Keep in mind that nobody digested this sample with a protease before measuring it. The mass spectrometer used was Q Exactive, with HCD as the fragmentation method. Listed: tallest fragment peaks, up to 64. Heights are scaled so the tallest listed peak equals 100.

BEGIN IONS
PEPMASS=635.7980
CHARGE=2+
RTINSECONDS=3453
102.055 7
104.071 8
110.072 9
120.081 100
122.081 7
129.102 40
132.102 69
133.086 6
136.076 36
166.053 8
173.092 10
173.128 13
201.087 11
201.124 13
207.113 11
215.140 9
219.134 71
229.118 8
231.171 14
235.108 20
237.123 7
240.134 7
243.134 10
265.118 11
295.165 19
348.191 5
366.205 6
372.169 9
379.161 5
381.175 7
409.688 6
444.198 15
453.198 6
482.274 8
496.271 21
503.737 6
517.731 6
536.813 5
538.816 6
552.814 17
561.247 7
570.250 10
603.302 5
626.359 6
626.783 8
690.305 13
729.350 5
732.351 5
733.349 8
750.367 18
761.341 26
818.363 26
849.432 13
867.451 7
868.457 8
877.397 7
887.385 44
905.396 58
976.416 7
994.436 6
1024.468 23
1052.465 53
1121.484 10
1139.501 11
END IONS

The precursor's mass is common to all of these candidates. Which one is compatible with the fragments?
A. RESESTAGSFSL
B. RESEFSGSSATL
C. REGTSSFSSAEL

Answer: A

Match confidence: confident
Interpreted peaks: immonium E 102.06; immonium F 120.08; y1 132.10; internal TA 173.09; y2-18 201.12; internal SF-28 207.11; y2 219.13; internal SF 235.11; y3-18 348.19; y3 366.21; b7-18^2 372.17; internal GSFS 379.16; b7^2 381.18; b8^2 409.69; b9-18^2 444.20; b9^2 453.20; b10-18^2 517.73; b11-18^2 561.25; b11^2 570.25; b6 690.31; a7 733.35; b7 761.34; b8 818.36; a9 877.40; b9-18 887.39; b9 905.40; a10 1024.47; b10 1052.47; b11-18 1121.48; b11 1139.50